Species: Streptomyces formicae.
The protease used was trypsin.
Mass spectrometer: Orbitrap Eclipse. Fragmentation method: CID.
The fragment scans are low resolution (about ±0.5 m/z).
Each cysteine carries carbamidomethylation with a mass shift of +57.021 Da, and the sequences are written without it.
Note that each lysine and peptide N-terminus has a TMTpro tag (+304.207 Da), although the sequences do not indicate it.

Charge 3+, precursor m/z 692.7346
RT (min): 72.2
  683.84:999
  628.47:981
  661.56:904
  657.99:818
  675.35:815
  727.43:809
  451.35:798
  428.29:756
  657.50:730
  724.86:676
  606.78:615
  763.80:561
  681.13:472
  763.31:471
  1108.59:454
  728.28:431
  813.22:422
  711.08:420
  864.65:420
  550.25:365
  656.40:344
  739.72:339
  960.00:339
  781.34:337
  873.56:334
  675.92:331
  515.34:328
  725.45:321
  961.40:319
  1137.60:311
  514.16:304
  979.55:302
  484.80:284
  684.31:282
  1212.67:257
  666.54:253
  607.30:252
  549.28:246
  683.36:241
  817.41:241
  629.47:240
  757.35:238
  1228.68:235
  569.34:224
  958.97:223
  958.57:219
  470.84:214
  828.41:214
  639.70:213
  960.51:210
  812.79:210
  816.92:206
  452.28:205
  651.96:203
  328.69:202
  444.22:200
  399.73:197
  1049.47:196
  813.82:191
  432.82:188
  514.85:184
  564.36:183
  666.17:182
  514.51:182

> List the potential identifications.
TLHAAGIEDHVIAIVGR (99%)

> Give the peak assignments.
b3(2+) at 328.69, b5(2+) at 399.73, b6(2+) at 428.29, y8(2+) at 432.82, y4 at 444.22, b7(2+) at 484.80, y5 at 515.34, b8(2+) at 549.28, b9(2+) at 606.78, y6 at 628.47, y6+i at 629.47, y12(2+) at 639.70, b3 at 656.40, b10-H2O(2+) or y13-H2O(2+) at 666.54, y13(2+) or b10(2+) at 675.35, y14(2+) at 711.08, b11(2+) at 724.86, y7 or b4 at 727.43, b12(2+) at 781.34, b13(2+) at 817.41, y8 or b14-H2O(2+) at 864.65, b14(2+) at 873.56, y9 at 979.55, y10 at 1108.59, b9 at 1212.67

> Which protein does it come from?
Putative secreted protein (KY5_2375, A0A291Q7C2), residues 107 to 123.

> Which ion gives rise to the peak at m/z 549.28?
Peak at m/z 549.28, assigned b8(2+): the first 8 residues (TLHAAGIE), charge 2+.

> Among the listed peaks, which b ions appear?
b3, b5, b6, b7, b8, b9, b11, b12, b13 and b14.

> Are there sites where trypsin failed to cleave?
None present.